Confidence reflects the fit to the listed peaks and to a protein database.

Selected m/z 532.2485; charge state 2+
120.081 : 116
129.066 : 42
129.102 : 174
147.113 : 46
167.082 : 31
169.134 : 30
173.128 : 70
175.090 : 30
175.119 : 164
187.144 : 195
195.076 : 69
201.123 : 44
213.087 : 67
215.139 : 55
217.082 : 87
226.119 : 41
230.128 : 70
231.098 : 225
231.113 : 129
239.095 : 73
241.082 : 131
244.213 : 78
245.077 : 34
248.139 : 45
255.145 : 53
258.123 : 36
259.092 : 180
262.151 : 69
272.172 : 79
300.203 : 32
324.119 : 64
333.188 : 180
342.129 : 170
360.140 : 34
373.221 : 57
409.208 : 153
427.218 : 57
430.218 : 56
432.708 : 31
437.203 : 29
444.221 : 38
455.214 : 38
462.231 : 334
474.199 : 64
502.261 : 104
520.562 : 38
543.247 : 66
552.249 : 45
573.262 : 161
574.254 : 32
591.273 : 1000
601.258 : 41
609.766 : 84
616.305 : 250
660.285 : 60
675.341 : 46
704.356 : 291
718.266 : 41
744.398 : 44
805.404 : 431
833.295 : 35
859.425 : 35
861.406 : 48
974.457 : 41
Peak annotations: y1 = 175.119; internal-TI-CO = 187.144; internal-TI = 215.139; a2 = 231.098; b2-H2O = 241.082; b2 = 259.092; y2 = 262.151; y3 = 333.188; b3-H2O = 342.129; b3 = 360.140; y4-H2O = 444.221; b4-H2O = 455.214; y4 = 462.231; y5-H2O = 573.262; y5 = 591.273; y6 = 704.356; y7 = 805.404
Putative IDs:
#1 EETIEEASR [very high, 99%]
Mods: none; Formula: C42H70N12O20; Mass error: -0.5 ppm; Explained intensity: 55%; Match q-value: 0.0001; Precursor neutral mass: 1062.482 Da
Further peaks fit a co-eluting peptide: QFTDEDDKNETPR (3+), giving y2 = 272.172; y3 = 373.221; y4 = 502.261; y5 = 616.305; y6 = 744.398; y7 = 859.425; y8 = 974.457

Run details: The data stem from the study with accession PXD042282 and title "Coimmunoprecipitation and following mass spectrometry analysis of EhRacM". Sample: Entamoeba histolytica HM-1:IMSS. Sample conditions: strain: HM-1:IMSS; material: trophozoites; genotype: HA-EhRacM overexpression; treatment: DSP crosslinking; medium: BIS medium; extract: anti-HA co-immunoprecipitation eluate. enzyme=trypsin. Note that the instrument was Orbitrap Fusion Lumos.